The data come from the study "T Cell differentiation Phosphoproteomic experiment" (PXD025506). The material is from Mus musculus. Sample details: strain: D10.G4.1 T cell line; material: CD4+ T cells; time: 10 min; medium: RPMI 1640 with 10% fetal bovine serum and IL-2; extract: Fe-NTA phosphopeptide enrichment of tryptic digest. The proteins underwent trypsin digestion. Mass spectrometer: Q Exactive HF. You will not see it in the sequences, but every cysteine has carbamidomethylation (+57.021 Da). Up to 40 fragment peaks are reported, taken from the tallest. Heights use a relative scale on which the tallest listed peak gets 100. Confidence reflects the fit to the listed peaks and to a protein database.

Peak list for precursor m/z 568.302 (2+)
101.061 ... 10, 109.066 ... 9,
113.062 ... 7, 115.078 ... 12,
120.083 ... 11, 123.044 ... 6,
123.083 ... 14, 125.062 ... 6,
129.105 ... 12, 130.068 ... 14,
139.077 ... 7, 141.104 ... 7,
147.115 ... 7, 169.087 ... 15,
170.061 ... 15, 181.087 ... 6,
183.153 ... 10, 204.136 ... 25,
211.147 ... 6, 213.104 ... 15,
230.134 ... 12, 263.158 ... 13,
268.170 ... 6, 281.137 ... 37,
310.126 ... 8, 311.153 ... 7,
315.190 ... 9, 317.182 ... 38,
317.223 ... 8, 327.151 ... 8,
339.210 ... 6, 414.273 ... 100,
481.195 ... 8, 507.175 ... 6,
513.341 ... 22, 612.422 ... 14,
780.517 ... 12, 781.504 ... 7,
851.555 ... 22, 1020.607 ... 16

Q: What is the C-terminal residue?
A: K (lysine).

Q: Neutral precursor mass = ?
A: Evaluating 2 × (m/z − 1.00728) gives 1134.589 Da.

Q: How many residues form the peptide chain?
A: Residues: 10.

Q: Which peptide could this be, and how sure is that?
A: WAS[Phospho]VVVPLGK (prob. 99%)

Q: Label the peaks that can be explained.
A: y1 = 147.115, y2 = 204.136, y3 = 317.223, y4 = 414.273, y5 = 513.341, y6 = 612.422, y1-H2O = 129.105, y8-H3PO4 = 780.517, y9-H3PO4 = 851.555, b3-H3PO4 = 327.151, a2 = 230.134

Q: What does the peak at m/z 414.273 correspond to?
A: At m/z 414.273 the ion is y4, which denotes the last 4 residues (PLGK), charge 1+.

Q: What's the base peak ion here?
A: The ion y4 accounts for m/z 414.273: the last 4 residues (PLGK), charge 1+.

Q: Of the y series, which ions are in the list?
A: y1, y2, y3, y4, y5 and y6.

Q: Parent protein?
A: H-2 class I histocompatibility antigen, Q10 alpha chain (H2-Q10, P01898), residues 268 to 277 (other genes whose proteins hold it: 26).